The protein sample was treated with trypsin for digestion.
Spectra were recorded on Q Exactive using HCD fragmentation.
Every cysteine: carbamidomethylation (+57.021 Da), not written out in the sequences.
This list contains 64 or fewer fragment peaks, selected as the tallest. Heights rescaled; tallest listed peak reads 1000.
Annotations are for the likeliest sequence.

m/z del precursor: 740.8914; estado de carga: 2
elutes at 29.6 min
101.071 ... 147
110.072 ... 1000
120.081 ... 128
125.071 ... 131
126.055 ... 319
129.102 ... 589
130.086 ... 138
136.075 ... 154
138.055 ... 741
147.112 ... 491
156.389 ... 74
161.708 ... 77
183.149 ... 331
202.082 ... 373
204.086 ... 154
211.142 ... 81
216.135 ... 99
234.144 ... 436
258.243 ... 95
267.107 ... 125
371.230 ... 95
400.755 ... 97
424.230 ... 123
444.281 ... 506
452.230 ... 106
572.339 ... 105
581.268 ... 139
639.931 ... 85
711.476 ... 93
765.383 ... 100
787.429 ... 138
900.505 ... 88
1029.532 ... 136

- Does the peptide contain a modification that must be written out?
  None to report.

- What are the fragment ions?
  - H immonium, 110.072
- y1-H2O, 129.102
- y1-NH3, 130.086
- y1, 147.112
- int. PL-CO, 183.149
- b2, 202.082
- int. PL, 211.142
- y2-H2O, 216.135
- y2, 234.144
- int. HE, 267.107
- y4, 444.281
- y6, 572.339
- b5, 581.268
- b7, 765.383
- y9, 787.429
- y10, 900.505

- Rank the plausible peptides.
  SNLHEIASGGAPLSK (confident, 99%)